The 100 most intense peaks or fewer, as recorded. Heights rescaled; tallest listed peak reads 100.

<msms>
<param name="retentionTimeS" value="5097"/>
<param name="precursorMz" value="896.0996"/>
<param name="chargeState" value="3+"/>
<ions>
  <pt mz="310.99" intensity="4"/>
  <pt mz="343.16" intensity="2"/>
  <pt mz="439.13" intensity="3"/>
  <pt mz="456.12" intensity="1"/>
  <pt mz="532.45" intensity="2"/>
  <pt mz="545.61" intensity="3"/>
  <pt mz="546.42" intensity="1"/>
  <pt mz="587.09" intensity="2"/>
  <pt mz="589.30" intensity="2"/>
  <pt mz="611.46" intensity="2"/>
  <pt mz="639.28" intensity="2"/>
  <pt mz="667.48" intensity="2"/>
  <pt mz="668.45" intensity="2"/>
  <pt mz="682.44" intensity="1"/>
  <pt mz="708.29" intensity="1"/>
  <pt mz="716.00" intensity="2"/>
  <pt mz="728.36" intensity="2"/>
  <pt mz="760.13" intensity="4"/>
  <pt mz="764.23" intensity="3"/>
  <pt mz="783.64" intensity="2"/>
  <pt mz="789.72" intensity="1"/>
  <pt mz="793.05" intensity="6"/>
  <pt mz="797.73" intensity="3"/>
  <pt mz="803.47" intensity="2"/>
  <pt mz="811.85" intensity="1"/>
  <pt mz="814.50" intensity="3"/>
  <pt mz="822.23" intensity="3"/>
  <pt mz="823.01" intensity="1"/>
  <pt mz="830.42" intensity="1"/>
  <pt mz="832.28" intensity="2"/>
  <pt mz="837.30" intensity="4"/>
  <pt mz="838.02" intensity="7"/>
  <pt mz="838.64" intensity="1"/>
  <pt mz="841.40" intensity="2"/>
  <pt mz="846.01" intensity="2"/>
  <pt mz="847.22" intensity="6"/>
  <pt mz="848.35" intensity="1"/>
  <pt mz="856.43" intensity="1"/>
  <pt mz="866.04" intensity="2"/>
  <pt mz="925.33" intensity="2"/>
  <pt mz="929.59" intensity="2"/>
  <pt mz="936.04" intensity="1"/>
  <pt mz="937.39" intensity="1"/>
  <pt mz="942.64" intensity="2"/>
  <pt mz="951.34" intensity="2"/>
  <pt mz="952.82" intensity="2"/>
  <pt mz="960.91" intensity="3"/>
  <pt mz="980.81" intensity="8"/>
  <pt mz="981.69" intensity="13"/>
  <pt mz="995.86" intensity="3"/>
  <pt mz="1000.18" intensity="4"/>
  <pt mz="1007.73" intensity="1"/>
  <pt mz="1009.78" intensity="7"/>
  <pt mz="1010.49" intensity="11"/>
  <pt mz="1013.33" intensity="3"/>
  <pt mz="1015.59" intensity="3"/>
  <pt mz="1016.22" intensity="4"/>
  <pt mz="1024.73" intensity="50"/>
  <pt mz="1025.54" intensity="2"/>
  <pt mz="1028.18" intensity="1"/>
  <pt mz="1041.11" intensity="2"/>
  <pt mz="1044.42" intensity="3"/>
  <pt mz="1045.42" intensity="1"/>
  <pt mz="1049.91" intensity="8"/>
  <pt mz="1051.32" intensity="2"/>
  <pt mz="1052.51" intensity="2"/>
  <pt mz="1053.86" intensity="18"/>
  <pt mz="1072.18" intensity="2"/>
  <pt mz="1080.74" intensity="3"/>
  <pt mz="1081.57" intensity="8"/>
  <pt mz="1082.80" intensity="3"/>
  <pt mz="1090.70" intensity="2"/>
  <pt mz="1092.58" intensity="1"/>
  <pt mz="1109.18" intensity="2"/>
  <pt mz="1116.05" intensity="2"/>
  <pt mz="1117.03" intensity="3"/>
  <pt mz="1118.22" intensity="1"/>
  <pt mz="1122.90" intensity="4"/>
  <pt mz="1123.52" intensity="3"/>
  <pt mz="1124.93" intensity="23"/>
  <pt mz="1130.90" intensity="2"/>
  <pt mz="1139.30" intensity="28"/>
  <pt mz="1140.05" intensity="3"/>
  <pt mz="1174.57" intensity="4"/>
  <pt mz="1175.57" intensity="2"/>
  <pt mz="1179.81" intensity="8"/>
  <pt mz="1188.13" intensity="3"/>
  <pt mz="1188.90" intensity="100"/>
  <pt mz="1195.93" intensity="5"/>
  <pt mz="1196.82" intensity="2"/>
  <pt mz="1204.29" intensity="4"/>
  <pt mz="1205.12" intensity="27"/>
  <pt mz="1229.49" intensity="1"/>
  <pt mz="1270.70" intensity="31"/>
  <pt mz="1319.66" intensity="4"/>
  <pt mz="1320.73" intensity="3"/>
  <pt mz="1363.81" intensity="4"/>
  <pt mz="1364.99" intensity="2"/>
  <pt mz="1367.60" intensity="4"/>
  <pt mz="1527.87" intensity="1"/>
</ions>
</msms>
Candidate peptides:
1. MFC[+57.0215]SISGETPKEPVISRVSGNVYE (prob. 99%)
PTMs: carbamidomethylation on C3
Elemental formula: C116H184N30O39S2
Calculated mass: 2685.2778 Da
Bonds covered: 9 of 23
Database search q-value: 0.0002
Measured neutral mass: 2685.277 Da
Order not fixed by the main ion series: M1-C3, S4-I5, S6-T9, P10-E12, P13-V14, S16-S19, G20-N21, Y23-E24
Fragment matches: 310.99 y2, 1010.49 y9, 1123.52 y10, 1319.66 y12, 1024.73 y19 2+, 1124.93 y21 2+, 439.13 b3, 639.28 b5, 1013.33 b9, 1367.60 b12, 1053.86 b19 2+, 1139.30 b21 2+, 1188.90 b22 2+, 1320.73 y12 iso1

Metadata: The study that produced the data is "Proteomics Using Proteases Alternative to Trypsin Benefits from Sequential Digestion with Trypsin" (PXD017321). Origin (species): Schizosaccharomyces pombe OY26. Fragmentation: CID; instrument: LTQ Orbitrap Elite. Expect fragment mass errors of up to 0.5 m/z.